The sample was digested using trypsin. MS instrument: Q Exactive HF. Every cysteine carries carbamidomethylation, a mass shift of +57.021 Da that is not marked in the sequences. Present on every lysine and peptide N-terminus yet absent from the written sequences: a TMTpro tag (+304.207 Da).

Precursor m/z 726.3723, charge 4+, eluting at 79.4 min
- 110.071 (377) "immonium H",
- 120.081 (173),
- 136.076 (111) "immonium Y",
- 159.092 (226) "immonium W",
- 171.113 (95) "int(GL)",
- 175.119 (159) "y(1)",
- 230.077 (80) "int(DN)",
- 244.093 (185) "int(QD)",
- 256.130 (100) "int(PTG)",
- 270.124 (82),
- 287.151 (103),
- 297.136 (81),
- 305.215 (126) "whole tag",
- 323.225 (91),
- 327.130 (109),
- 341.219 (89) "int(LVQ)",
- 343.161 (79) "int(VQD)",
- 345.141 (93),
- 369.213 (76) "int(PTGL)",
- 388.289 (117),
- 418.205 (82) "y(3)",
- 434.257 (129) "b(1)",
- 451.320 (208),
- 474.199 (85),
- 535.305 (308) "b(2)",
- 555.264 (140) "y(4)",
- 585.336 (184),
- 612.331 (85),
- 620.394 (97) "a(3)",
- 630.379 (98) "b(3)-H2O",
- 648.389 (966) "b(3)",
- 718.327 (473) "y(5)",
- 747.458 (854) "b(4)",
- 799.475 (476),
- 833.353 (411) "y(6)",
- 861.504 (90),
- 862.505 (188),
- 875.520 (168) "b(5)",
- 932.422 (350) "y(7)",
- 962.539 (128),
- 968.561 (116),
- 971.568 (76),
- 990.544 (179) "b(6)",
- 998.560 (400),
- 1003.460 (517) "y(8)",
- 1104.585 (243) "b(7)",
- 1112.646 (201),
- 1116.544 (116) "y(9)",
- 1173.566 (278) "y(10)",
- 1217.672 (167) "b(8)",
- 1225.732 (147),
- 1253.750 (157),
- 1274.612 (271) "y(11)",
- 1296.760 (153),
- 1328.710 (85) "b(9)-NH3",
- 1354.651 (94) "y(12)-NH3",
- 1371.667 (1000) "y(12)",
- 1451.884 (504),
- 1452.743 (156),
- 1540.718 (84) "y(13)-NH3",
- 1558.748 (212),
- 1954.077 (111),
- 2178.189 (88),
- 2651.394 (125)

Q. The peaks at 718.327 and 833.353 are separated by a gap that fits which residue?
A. The gap equals 115.026 and corresponds to aspartate (D), which has a residue mass of 115.027.

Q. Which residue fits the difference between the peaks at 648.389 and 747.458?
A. The step is 99.069; valine (V) has residue mass 99.068 and matches it.

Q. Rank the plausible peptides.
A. ETLVQDNIQWPTGLAVDYHNER - firm, 99%

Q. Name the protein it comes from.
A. Prolow-density lipoprotein receptor-related protein 1 (Lrp1, G3V928), residues 4038 to 4059.

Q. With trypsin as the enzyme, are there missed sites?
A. Zero.

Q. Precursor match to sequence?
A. The theoretical m/z is 726.3718, which gives an error of +0.7 ppm.

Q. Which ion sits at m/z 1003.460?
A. m/z 1003.460 corresponds to y(8), i.e. the last 8 residues (AVDYHNER), charge 1+.